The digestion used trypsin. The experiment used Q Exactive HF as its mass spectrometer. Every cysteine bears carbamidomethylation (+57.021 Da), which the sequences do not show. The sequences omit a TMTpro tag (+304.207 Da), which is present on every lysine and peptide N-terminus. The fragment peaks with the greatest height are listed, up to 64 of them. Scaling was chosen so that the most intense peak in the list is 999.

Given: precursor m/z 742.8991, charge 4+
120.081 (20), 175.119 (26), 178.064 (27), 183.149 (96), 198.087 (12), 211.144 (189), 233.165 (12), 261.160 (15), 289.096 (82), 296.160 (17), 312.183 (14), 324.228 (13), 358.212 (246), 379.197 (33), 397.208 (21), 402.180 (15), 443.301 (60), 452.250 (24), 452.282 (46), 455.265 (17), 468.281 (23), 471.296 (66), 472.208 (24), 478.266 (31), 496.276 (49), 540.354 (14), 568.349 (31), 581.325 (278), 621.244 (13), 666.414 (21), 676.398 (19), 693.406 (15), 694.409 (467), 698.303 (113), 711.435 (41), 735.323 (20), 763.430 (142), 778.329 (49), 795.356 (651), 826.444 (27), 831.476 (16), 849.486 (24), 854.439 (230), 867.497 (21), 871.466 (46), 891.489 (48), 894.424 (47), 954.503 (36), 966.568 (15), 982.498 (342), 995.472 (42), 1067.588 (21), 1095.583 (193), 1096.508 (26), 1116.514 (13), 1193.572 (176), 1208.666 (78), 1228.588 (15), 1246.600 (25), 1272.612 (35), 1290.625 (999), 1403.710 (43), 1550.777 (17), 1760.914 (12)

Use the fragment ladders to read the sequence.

Precursor (4+) at m/z 742.8991: neutral mass 2967.567 Da.

Here is the y series, read from the C-terminus and starting from water plus a proton (19.018):
y1 175.119: +156.101 = R
y3 472.208: +297.089 = a mass that would fit C(+57.02) + H
y5 698.303: +226.095 = a mass that would fit E + P
y6 795.356: +97.053 = P
y7 894.424: +99.068 = V
y8 995.472: +101.048 = T
y10 1193.572: +198.100 = a mass that would fit P + T
y11 1290.625: +97.053 = P
y12 1403.710: +113.085 = L/I
y13 1550.777: +147.067 = F
y15 1760.914: +210.137 = a mass that would fit L/I + P
Beyond the last y ion, up to the whole peptide (MH+): 1207.66 = unidentified residues

b ions, from the N-terminus, starting at a proton (1.007):
b1 452.282: +451.275 = F with the terminal +304.21
b2 581.325: +129.043 = E
b3 694.409: +113.084 = L/I
b4 854.439: +160.030 = C(+57.02)
b5 982.498: +128.059 = Q
b6 1095.583: +113.085 = L/I
b7 1208.666: +113.083 = L/I

Sequence with mass gaps: FELCQLL[210.137]FLP[198.100]TVP[226.095][297.089]R. L = Leu or Ile.

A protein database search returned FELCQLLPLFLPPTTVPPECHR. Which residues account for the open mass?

210.137 = PL (calculated 210.137)
198.100 = PT (calculated 198.100)
226.095 = PE (calculated 226.095)
297.089 = C(cam)H (calculated 297.090)
Peptide mass: 2967.568 Da (calculated).

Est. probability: 99%
Identified fragments: y1 at 175.119, y3 at 472.208, y5 at 698.303, y6 at 795.356, y7 at 894.424, y8 at 995.472, y10 at 1193.572, y11 at 1290.625, y12 at 1403.710, y13 at 1550.777, y15 at 1760.914, b1 at 452.282, b2 at 581.325, b3 at 694.409, b4 at 854.439, b5 at 982.498, b6 at 1095.583, b7 at 1208.666, y6-NH3 at 778.329, y11-H2O at 1272.612, b3-H2O at 676.398, a3 at 666.414, a4 at 826.444, a5 at 954.503, a6 at 1067.588, internal LP-CO at 183.149, internal LP at 211.144, internal LF-CO at 233.165, internal LF at 261.160, internal CQ at 289.096, internal PPT at 296.160, internal LLP at 324.228, internal PLF at 358.212, internal PPTT at 397.208, internal LCQ at 402.180, internal FLPP at 455.265, internal LPLF at 471.296, internal PPTTV at 496.276, internal PLFLP at 568.349, internal PPECH at 621.244, imm(F) at 120.081